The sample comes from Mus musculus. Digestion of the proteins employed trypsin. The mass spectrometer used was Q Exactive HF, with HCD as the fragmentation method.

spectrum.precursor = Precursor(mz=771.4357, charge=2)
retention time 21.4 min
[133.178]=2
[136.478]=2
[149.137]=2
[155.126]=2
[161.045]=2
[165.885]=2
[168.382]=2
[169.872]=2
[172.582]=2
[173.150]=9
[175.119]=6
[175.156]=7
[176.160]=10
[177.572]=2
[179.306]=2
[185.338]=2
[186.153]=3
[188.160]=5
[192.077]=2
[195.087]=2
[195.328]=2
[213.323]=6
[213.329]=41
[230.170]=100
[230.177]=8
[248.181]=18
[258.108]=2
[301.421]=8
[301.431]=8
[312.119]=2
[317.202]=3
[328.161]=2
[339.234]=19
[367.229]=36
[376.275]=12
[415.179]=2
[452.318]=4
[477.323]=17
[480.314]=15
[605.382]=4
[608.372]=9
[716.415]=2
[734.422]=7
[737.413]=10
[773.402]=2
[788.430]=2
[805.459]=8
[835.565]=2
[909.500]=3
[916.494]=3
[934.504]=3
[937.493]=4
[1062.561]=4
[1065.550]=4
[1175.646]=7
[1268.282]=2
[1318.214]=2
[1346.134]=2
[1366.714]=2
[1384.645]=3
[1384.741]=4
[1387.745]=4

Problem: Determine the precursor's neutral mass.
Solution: Evaluating 2 × (m/z − 1.00728) gives 1540.857 Da.

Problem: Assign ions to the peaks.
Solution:
- 376.275: y1
- 477.323: y2
- 605.382: y3
- 734.422: y4
- 805.459: y5
- 934.504: y6
- 1062.561: y7
- 1175.646: y8
- 367.229: b1
- 480.314: b2
- 608.372: b3
- 737.413: b4
- 937.493: b6
- 1065.550: b7
- 716.415: y4-H2O
- 788.430: y5-NH3
- 916.494: y6-H2O
- 339.234: a1
- 452.318: a2
- 909.500: a6
- 230.170: intact tag

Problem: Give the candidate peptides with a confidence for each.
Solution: [+229.1629]-HLQEAEQTK[+229.1629] - 90%

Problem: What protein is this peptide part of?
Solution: Importin-9 (Ipo9, Q91YE6), residues 428 to 436.

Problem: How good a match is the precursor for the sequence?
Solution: The calculated m/z comes out at 771.4380, for an error of -3.0 ppm.

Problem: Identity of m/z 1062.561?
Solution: Ion y7 is the peak at m/z 1062.561: the last 7 residues (QEAEQTK), charge 1+.